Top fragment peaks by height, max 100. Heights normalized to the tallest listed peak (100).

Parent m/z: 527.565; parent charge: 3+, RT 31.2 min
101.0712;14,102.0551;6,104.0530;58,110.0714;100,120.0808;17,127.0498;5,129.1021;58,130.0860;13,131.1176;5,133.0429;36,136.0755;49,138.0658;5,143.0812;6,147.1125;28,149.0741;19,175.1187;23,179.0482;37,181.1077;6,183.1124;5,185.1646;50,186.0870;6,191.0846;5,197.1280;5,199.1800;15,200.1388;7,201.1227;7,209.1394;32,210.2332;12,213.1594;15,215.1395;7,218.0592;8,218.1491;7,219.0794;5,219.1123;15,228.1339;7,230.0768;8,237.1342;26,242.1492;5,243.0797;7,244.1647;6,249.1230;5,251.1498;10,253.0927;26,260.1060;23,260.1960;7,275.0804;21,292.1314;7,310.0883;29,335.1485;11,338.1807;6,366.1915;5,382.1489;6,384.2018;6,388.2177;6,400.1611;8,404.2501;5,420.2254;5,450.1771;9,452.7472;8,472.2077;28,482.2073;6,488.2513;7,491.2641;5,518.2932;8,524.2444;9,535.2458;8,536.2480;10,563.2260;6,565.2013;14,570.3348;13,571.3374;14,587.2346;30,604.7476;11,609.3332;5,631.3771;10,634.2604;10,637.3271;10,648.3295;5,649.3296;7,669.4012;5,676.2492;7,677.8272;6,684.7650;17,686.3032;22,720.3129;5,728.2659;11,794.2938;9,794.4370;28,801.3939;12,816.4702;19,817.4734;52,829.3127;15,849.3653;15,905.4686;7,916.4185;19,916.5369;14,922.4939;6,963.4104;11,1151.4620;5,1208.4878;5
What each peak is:
m/z 175.1187: y1 +R
m/z 335.1485: y2 +C(+57.02)
m/z 472.2077: y3 +H
m/z 587.2346: y4 +D
m/z 686.3032: y5 +V
m/z 849.3653: y6 +Y
m/z 963.4104: y7 +N
m/z 482.2073: y7++
m/z 1151.4620: y9 +GM
m/z 1208.4878: y10 +G
m/z 604.7476: y10++
m/z 684.7650: y11++ +C(+57.02)
m/z 213.1594: b2 +VL
m/z 676.2492: y11-NH3++
m/z 185.1646: a2
m/z 275.0804: int(C(+57.02)GG)
m/z 104.0530: immonium M
m/z 110.0714: immonium H
m/z 133.0429: immonium C(cam)
m/z 136.0755: immonium Y
Putative peptide: VLC(+57.02)GGMNYVDHC(+57.02)R
Match confidence: near certain
Mods: carbamidomethylation on C3 and carbamidomethylation on C12 | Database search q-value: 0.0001 | Protein: Fumarylacetoacetate hydrolase domain-containing protein 2-like (LOC116302201, A0A6P8IKK9) | Position in protein: 80-92 | Residues the ladder does not order: V1-L2, G5-M6

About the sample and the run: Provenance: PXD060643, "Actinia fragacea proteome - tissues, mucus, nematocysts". Derived from Actinia fragacea. The sample: material: nematocysts; extract: SDT buffer protein extract, trypsin digest. Digestion of the proteins employed trypsin. Instrument used: Q Exactive HF.